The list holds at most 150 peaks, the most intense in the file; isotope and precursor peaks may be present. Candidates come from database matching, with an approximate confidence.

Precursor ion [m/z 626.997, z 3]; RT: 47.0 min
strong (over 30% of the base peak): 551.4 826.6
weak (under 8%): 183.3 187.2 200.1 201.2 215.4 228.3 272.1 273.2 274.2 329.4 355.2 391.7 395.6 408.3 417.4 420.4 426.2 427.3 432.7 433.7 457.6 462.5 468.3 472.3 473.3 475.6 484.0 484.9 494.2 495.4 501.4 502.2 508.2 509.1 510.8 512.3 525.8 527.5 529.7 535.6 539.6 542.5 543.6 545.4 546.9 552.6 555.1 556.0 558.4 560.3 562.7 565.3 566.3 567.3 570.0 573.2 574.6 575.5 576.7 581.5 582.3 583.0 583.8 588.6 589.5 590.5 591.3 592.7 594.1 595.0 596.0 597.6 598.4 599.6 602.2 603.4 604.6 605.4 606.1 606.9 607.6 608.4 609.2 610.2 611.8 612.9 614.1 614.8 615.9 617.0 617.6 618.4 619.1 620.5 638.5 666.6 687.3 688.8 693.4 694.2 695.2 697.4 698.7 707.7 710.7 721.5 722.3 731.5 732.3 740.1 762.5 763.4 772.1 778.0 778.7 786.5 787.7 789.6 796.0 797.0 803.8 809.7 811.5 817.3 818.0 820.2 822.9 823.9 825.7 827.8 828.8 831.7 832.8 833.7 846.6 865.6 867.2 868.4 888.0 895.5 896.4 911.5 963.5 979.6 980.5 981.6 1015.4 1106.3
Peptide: NIPIGSMVHNVEMRPGK, 60%; alternatively something unlisted, 40%
Measured neutral mass: 1877.969 Da
Ions assigned: 200.1: a2, 228.3: b2, 551.4: y15^3, 721.5: y13^2, 826.6: y15^2

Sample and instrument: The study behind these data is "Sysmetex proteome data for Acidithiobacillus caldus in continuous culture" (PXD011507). Origin (species): Acidithiobacillus caldus. Recorded for this sample: strain: DSM 8584; genome: GCF_000175575.2; setting: axenic continuous culture, 38 °C; medium: Mackintosh basal salt medium with 5 mM potassium tetrathionate, pH 2.0. The protease used was trypsin. Acquisition: CID on LTQ Orbitrap Elite. Fragments were measured at unit resolution, so match them within 0.5 m/z.